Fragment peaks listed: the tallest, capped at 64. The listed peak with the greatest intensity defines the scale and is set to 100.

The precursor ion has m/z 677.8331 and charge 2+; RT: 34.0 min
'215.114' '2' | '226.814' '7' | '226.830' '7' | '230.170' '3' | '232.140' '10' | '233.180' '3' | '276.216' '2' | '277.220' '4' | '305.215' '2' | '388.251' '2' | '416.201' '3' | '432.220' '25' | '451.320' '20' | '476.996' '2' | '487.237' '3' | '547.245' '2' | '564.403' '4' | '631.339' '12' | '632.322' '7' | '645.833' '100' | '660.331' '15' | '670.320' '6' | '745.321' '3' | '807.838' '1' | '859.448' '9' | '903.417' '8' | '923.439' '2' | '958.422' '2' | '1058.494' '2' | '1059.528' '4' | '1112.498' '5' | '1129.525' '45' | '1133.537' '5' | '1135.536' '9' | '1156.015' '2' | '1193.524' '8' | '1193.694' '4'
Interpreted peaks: 232.140 = y2 +GR, 432.220 = y4 +AE, 547.245 = y5 +D, 660.331 = y6 +I, 903.417 = y9 +GAD, 923.439 = b6, 215.114 = y2-17, 631.339 = b4-64, 859.448 = b6-64, 1059.528 = b8-64, 645.833 = prec-64(2+), 305.215 = cleaved tag
Matches:
1) [TMTpro]-M[Oxidation]GADIDAEGR 99%
Theoretical neutral mass: 1353.6519 Da | Error: -0.2 ppm | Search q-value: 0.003 | Protein: Flagellar motor stator protein MotA (B9G79_03130, A0A1Z3N593) | Protein positions: 228-237 | Measured neutral mass: 1353.652 Da | Residues whose order the peaks leave open: G2-D4, A7-E8, G9-R10

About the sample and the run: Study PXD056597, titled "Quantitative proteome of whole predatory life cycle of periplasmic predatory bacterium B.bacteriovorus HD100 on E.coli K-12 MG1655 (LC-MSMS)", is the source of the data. Species of origin: Bdellovibrio bacteriovorus HD100. Sample details: strain: HD100 and K-12 MG1655; material: cell pellet; genotype: wild type; medium: Ca/HEPES buffer. Proteolysis was carried out with trypsin. The mass spectrometer used for acquisition was Orbitrap Fusion Lumos.